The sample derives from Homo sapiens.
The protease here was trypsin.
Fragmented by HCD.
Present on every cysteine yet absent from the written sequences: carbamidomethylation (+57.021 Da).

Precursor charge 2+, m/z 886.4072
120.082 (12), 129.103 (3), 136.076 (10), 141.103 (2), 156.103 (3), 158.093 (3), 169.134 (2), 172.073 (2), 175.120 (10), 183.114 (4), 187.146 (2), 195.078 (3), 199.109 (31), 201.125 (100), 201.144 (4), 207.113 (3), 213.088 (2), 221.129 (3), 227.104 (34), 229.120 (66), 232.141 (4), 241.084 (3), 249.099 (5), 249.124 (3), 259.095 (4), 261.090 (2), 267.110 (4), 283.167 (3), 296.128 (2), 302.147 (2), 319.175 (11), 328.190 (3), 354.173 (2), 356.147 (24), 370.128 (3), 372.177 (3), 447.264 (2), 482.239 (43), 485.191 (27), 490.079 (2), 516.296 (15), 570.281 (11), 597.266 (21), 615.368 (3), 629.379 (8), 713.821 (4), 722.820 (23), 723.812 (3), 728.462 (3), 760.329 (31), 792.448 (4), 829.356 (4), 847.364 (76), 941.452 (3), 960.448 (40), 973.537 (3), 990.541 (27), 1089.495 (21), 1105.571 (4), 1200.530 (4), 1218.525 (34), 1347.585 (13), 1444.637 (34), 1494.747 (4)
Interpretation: DIVPEEELSYDYSGR [99%]
Mods: none; Elemental formula: C77H114N18O30; Monoisotopic mass: 1770.7948 Da; Error: +2.8 ppm; Share of listed intensity explained: 81%; Bonds covered: 13 of 14; Organism: Homo sapiens; Neutral mass: 1770.800 Da; Order not shown by the fragments: D1-I2
Peak annotations:
175.12: y1
232.14: y2
319.18: y3
482.24: y4
597.27: y5
760.33: y6
847.36: y7
960.45: y8
1089.50: y9
1218.53: y10
1347.59: y11
1444.64: y12
722.82: y12++
229.12: b2
328.19: b3
158.09: y1-NH3
302.15: y3-NH3
829.36: y7-H2O
1200.53: y10-H2O
713.82: y12-H2O++
201.13: a2
199.11: int PE-CO
227.10: int PE
241.08: int EE-H2O
259.10: int EE
356.15: int PEE
372.18: int EEL
485.19: int PEEE
136.08: imm Y
Further peaks fit a co-eluting peptide: EHVYNGQVM(ox)ETFVDPTYIGNIGR/3 at m/z 885.76, with b2 267.11, y5 516.30, y6 629.38, y9 990.54, y10 1105.57